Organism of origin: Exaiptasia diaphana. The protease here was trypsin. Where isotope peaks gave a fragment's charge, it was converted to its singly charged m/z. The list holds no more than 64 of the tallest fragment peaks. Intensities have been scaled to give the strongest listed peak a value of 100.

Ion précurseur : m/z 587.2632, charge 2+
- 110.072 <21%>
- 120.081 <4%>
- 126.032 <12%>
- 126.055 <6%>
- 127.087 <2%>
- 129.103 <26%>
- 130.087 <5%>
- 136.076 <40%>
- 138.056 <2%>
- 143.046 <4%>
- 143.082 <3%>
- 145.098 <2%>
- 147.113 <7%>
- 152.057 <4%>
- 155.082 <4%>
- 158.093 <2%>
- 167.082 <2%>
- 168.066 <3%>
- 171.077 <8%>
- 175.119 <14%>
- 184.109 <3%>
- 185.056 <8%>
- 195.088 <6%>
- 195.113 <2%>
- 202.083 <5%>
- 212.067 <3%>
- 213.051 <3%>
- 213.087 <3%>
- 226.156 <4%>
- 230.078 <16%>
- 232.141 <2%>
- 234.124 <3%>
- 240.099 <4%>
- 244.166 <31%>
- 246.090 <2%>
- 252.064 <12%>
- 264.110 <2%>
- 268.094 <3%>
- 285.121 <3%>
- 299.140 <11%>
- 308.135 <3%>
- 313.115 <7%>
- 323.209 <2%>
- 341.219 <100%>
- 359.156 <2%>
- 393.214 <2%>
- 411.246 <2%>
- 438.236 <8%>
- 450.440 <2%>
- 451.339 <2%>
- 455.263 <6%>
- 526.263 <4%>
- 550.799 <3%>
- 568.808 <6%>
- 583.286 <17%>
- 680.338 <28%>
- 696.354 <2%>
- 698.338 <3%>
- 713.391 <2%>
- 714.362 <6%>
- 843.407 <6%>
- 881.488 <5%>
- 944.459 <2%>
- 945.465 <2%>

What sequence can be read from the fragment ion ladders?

The precursor's neutral mass is 1172.512 Da, given m/z 587.2632 and charge 2+.

y series, C-terminal end first, starting from the mass of water plus a proton (19.018):
y1 147.113: +128.095 = K
y2 244.166: +97.053 = P
y3 341.219: +97.053 = P
y4 455.263: +114.044 = N
y6 714.362: +259.099 = maybe C + R, or M + Q; order not shown
y7 843.407: +129.045 = E
y8 944.459: +101.052 = T
Going from the last y ion to the whole peptide (MH+): 229.06 = maybe D + N; order not shown

Reading, N- to C-terminus: (229.06 Da)TE(259.099 Da)NPPK (unresolved stretches are given as masses).

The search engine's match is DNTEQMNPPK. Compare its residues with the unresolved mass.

229.06: DN, 229.070 by calculation
259.099: QM, 259.099 by calculation
Total: 1172.513 Da calculated, 1172.512 Da from the precursor.

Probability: 99%
Fragment annotation: 147.113: y_1, 244.166: y_2, 341.219: y_3, 455.263: y_4, 714.362: y_6, 843.407: y_7, 944.459: y_8, 230.078: b_2, 129.103: y_1-18, 130.087: y_1-17, 226.156: y_2-18, 323.209: y_3-18, 438.236: y_4-17, 212.067: b_2-18, 213.051: b_2-17, 313.115: b_3-18, 202.083: a_2, 359.156: int. TEQ, 945.465: y_8 isotope